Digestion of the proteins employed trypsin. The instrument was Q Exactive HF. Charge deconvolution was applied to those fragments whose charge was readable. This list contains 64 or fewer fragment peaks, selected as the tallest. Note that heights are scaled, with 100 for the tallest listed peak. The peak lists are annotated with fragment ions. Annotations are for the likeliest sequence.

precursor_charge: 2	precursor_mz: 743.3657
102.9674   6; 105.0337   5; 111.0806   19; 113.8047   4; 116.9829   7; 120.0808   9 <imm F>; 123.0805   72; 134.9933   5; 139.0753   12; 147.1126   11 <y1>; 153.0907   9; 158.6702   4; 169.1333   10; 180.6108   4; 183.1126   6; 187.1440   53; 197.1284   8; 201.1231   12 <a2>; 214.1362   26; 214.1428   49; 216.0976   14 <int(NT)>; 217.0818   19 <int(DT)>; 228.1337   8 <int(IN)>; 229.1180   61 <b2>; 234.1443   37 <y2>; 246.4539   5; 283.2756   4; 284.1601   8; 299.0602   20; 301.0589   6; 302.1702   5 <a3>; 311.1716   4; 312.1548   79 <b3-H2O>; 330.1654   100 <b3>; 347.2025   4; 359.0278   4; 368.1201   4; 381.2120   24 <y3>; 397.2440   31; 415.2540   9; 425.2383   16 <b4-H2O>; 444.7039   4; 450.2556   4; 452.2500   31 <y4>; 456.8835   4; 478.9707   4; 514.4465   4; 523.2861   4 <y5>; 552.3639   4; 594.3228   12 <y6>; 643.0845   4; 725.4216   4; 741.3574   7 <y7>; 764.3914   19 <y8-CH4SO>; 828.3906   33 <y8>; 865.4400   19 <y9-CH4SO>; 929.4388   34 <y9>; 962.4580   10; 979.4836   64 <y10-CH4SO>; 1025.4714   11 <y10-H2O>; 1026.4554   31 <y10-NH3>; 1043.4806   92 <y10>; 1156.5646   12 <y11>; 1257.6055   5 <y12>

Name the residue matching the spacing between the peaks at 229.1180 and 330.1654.
The match is threonine (T): gap 101.0474, residue mass 101.0477.

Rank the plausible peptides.
LDTINTSM(ox)AAAFSK 0.99

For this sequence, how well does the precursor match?
Theoretical m/z 743.3663; mass error -0.8 ppm.

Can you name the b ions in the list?
b2 and b3.